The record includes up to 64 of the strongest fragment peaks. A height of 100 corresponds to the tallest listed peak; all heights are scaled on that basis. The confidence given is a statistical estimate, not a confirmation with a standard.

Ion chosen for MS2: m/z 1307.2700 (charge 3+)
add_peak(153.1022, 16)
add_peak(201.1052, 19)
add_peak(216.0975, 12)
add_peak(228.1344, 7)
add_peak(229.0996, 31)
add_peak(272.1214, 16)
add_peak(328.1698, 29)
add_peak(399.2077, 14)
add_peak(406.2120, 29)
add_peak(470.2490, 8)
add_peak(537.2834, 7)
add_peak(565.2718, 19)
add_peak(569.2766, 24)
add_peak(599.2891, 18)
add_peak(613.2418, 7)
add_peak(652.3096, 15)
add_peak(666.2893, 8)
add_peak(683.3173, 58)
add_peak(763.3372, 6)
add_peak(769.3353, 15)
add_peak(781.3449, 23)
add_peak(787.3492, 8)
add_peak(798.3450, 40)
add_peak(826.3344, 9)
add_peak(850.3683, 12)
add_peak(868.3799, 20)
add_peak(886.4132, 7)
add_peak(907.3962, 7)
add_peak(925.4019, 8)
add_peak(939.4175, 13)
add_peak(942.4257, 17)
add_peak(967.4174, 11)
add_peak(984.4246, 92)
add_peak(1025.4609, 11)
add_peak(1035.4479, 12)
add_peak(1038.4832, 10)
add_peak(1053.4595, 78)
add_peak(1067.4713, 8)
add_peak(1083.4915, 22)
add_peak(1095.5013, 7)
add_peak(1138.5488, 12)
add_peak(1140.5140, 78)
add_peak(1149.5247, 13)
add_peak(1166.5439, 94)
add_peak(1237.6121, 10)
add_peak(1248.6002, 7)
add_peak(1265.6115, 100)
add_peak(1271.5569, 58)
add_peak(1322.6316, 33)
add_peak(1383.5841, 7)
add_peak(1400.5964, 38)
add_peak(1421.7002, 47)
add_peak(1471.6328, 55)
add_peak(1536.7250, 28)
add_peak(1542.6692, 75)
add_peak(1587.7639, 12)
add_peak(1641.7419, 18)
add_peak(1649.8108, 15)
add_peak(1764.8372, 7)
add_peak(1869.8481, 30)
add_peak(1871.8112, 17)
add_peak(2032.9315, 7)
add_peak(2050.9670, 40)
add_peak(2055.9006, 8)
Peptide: VQAEHSESGQLVGVDLNTGEPMVAAEMGVWDNYC[Carbamidomethyl]VK - confident, 99%
PTMs: carbamidomethylation on C34 | Molecular formula: C167H259N45O58S3 | Matched intensity: 87% | Bond coverage: 27 of 35 | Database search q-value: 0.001 | From protein: T-complex protein 1 subunit zeta (Cct6a, G3I2M1) | Taxon: Cricetulus griseus | Order not fixed by the main ion series: V1-Q2, A3-H5, N17-T18, G19-E20, P21-M22, C34-K36
Fragment annotation: 201.1052 is PM-CO internal; 216.0975 is NT internal; 228.1344 is b2; 229.0996 is PM internal; 272.1214 is GVD internal; 328.1698 is PMV internal; 399.2077 is PMVA internal; 406.2120 is y3; 565.2718 is b5; 569.2766 is y4; 599.2891 is PMVAAE internal; 652.3096 is b6; 666.2893 is y5-NH3; 683.3173 is y5; 763.3372 is b7-H2O; 781.3449 is b7; 798.3450 is y6; 850.3683 is b8-H2O; 868.3799 is b8; 907.3962 is b9-H2O; 925.4019 is b9; 984.4246 is y7; 1025.4609 is a10; 1035.4479 is b10-H2O; 1053.4595 is b10; 1083.4915 is y8; 1138.5488 is a11; 1140.5140 is y9; 1149.5247 is b11-NH3; 1166.5439 is b11; 1237.6121 is a12; 1265.6115 is b12; 1271.5569 is y10; 1322.6316 is b13; 1400.5964 is y11; 1421.7002 is b14; 1471.6328 is y12; 1536.7250 is b15; 1542.6692 is y13; 1641.7419 is y14; 1649.8108 is b16; 1869.8481 is y16; 2050.9670 is b20; 2055.9006 is y18

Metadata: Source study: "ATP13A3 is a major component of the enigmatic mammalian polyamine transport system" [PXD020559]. Species: Cricetulus griseus. The digest was prepared with trypsin. Instrument used: Q Exactive HF. Fragments with a clear isotope pattern were recalculated as singly charged ions.